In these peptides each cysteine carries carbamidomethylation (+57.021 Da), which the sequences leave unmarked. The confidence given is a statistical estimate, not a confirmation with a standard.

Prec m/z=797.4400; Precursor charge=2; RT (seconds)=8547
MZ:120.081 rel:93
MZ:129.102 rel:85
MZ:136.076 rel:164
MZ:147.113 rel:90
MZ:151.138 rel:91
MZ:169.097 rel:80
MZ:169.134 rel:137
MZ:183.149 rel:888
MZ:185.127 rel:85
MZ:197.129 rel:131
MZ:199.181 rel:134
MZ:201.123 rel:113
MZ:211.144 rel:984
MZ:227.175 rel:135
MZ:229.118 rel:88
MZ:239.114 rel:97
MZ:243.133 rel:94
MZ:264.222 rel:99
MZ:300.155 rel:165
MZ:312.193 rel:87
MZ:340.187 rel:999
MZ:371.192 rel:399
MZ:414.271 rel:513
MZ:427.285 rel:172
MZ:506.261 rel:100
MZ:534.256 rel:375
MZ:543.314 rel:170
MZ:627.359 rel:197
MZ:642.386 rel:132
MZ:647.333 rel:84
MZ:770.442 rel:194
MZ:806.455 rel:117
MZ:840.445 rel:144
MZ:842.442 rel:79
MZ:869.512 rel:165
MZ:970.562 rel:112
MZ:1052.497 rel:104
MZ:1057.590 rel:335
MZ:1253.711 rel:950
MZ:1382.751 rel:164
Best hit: PLEPVSTVQVEPAVK picked at isotope +1
Certainty: 90%
Formula: C72H121N17O23 | Measured neutral mass: 1592.865 Da (M+1 peak) | Order not shown by the fragments: P1-L2, P4-V5, P12-V14
Fragment ions: y1-H2O (129.102); y1 (147.113); int PA (169.097); int PV-CO (169.134); a2 (183.149); int PV (197.129); int TV (201.123); b2 (211.144); int VE (229.118); int LE (243.133); a3 (312.193); b3 (340.187); y4 (414.271); y5 (543.314); y12²⁺ (627.359); y6 (642.386); y7 (770.442); y8 (869.512); y9 (970.562); y10 (1057.590); y12 (1253.711); y13 (1382.751)

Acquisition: The sample originates from Homo sapiens. Experimental condition: material: cells; time: 2 h chase. Proteins were cut into peptides with trypsin. MS/MS fragmentation: HCD.